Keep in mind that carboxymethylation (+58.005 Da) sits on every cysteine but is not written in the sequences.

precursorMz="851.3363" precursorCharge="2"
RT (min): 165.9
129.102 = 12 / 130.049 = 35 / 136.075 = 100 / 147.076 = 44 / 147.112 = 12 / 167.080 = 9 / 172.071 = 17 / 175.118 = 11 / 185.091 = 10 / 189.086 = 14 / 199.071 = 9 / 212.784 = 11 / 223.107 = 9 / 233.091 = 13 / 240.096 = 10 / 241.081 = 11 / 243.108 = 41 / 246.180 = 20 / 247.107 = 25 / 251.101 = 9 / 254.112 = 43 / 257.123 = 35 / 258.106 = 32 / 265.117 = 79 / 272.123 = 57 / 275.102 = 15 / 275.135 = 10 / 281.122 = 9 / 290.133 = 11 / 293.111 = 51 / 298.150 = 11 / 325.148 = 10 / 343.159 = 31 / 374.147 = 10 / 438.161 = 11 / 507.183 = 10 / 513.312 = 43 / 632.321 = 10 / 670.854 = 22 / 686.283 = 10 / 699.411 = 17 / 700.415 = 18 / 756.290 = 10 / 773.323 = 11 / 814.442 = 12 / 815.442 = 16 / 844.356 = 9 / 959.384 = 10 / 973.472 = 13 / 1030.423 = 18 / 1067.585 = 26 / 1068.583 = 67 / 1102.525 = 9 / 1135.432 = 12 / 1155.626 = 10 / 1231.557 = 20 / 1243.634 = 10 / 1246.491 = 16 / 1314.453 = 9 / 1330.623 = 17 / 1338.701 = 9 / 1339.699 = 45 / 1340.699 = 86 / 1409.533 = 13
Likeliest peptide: EYYSEADASHCIQQ
How sure: near certain, 99%
Formula: C71H100N18O29S; Monoisotopic mass: 1700.6624 Da; Matched intensity: 37%; Cleavages seen: 10 of 13; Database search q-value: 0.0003; Measured neutral mass: 1700.658 Da
Marked peaks:
- y1 +Q, 147.076
- y2 +Q, 275.135
- y5 +HCI, 686.283
- y6 +S, 773.323
- y7 +A, 844.356
- y8 +D, 959.384
- y9 +A, 1030.423
- y11 +SE, 1246.491
- b2 +EY, 293.111
- b11, 1314.453
- y1-NH3, 130.049
- y2-H2O, 257.123
- y2-NH3, 258.106
- y6-NH3, 756.290
- b2-H2O, 275.102
- b3-H2O, 438.161
- b10-H2O, 1135.432
- b12-H2O, 1409.533
- a2, 265.117
- imm Y, 136.075

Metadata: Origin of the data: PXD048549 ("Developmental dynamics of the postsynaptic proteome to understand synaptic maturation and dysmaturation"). The study covers Callithrix jacchus and Mus musculus. Experimental condition: health: normal; time: adult; extract: postsynaptic density fraction. Protease used: trypsin. The measurements used Q Exactive HF-X as the mass spectrometer and HCD for fragmentation.